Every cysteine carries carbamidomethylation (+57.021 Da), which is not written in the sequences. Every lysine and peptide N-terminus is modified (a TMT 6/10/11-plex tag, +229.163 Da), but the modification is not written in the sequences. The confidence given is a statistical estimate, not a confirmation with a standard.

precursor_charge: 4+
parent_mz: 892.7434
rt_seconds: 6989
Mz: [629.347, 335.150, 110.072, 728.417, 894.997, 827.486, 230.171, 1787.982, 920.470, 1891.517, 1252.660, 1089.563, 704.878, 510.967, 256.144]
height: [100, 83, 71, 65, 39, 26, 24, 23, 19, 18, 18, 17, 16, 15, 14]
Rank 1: GVQDVVVGEGTHFLIPWVQKPIIFDCR - about even
Measured neutral mass: 3566.944 Da
Explained peaks:
110.072	imm. H
230.171	tag ion
335.150	y2
629.347	b4
728.417	b5
827.486	b6
920.470	y7
1787.982	y12

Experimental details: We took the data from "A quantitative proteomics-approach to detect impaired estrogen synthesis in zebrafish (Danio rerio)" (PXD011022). The sample was obtained from Danio rerio. The sample: material: testis; time: 21 days exposure. Digestion protease: trypsin. Spectrometer: Q Exactive.